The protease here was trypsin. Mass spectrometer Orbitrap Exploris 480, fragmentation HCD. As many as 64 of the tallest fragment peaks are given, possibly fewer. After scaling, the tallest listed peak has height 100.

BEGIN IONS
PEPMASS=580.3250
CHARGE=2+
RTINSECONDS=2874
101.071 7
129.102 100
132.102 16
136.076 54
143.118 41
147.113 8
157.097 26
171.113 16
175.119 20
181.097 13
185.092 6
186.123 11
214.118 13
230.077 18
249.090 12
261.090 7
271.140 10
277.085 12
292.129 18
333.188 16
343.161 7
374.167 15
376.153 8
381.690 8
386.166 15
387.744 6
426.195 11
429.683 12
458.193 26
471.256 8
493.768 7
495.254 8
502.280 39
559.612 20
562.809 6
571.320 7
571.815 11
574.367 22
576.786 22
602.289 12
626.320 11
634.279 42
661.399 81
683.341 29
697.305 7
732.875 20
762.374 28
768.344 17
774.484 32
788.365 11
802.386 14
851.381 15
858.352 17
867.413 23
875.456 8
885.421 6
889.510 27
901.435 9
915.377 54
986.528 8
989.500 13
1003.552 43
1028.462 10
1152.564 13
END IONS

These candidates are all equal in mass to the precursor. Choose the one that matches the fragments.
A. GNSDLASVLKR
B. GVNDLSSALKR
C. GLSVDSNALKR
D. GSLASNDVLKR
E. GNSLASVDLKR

It is B, GVNDLSSALKR. Ion types: b and y; matched: 1 for A, 11 for B, 2 for C, 1 for D and 1 for E.

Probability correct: 99%
Peak identities: 175.119 y1, 574.367 y5, 661.399 y6, 774.484 y7, 387.744 y7^2, 889.510 y8, 1003.552 y9, 502.280 y9^2, 157.097 b2, 271.140 b3, 386.166 b4, 986.528 y9-NH3, 493.768 y9-NH3^2, 129.102 a2, 571.320 p-H2O^2, 571.815 p-NH3^2, 343.161 NDL internal
Probable second peptide in the scan: M(ox)EVNVYNIKGEDTGR/3 at m/z 580.95, with 277.085 b2, 333.188 y3, 376.153 b3, 634.279 y6, 762.374 y7, 875.456 y8, 989.500 y9, 1152.564 y10